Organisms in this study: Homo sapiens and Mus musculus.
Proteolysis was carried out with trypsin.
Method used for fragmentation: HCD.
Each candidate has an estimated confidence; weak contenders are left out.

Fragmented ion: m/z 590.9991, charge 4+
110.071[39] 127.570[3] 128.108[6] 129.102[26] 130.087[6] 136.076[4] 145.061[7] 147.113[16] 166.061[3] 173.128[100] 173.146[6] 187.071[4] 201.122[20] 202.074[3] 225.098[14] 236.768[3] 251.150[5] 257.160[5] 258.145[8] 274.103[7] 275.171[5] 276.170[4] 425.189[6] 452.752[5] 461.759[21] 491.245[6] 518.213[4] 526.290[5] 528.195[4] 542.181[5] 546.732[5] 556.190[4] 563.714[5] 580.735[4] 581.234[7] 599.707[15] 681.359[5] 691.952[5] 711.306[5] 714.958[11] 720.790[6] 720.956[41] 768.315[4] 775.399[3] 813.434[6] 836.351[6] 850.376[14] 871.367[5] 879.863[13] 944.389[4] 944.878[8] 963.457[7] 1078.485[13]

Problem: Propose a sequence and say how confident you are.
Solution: TVSGEESHCESHDLETESEQK 0.99

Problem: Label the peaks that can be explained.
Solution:
m/z 110.07: immonium H
m/z 129.10: y1-H2O
m/z 130.09: y1-NH3
m/z 145.06: internal SG
m/z 147.11: y1
m/z 173.13: a2
m/z 187.07: internal GE
m/z 201.12: b2
m/z 225.10: internal SH
m/z 257.16: y2-H2O
m/z 258.15: y2-NH3
m/z 274.10: internal SGE
m/z 275.17: y2
m/z 491.25: y4
m/z 581.23: b16+++
m/z 691.95: y18+++
m/z 720.96: y19+++
m/z 836.35: y14++
m/z 850.38: y7
m/z 879.86: y15++
m/z 944.39: y16++
m/z 963.46: y8
m/z 1078.49: y9

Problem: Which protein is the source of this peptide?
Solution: Ankyrin-2 (Ank2, Q8C8R3, Mus musculus), residues 2937 to 2957.

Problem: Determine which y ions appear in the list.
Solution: y1, y2, y4, y7, y8, y9, y14, y15, y16, y18 and y19.